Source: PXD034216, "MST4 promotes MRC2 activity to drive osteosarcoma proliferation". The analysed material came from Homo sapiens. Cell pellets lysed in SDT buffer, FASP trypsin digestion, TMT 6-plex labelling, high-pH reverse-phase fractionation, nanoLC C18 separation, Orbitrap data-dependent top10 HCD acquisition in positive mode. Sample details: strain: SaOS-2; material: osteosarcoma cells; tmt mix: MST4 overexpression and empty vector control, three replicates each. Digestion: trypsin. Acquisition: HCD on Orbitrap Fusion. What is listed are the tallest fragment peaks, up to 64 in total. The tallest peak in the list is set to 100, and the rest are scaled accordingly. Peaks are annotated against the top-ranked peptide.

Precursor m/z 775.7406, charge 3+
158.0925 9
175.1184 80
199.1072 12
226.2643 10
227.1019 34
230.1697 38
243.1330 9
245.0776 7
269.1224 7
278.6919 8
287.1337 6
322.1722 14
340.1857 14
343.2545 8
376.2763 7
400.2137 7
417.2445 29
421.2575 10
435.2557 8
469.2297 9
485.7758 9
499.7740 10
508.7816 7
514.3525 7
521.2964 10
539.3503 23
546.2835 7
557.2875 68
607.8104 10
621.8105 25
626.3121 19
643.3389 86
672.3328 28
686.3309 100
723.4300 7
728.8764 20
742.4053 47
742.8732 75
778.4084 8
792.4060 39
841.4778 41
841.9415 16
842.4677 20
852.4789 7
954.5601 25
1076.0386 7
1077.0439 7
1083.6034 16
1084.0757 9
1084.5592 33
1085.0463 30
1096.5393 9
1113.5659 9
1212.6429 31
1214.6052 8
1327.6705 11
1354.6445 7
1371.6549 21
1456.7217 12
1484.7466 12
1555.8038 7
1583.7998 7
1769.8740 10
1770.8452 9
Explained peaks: 175.1184 [y1], 417.2445 [y3], 546.2835 [y4], 643.3389 [y5], 322.1722 [y5++], 742.4053 [y6], 841.4778 [y7], 954.5601 [y8], 1083.6034 [y9], 1212.6429 [y10], 1327.6705 [y11], 1456.7217 [y12], 343.2545 [b1], 278.6919 [b3++], 435.2557 [b6++], 499.7740 [b7++], 1113.5659 [b8], 557.2875 [b8++], 621.8105 [b9++], 1371.6549 [b10], 686.3309 [b10++], 1484.7466 [b11], 742.8732 [b11++], 1583.7998 [b12], 792.4060 [b12++], 841.9415 [b13++], 1076.0386 [b17++], 158.0925 [y1-NH3], 287.1337 [y2-NH3], 400.2137 [y3-NH3], 626.3121 [y5-NH3], 539.3503 [b3-NH3], 723.4300 [b5-NH3], 852.4789 [b6-NH3], 1096.5393 [b8-NH3], 1354.6445 [b10-NH3], 1555.8038 [a12], 199.1072 [int PE-CO], 227.1019 [int PE], 243.1330 [int EL], 245.0776 [int ED], 340.1857 [int PEL], 469.2297 [int PELE], 230.1697 [tag ion]
First choice: (tmt)-LGRPSEEDEELVVPELER (secure, 99%)
PTMs: a TMT 6/10/11-plex tag on the N-terminus; Molecular formula: C97[13C]4H166N25[15N]O36; Calculated mass: 2324.2063 Da; Precursor mass error: -2.7 ppm; Intensity explained: 80%; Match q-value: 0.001; Neutral mass: 2324.200 Da; Cleavage: one end was not made by the enzyme; Residues whose order the peaks leave open: G2-R3, P4-E6, L16-E17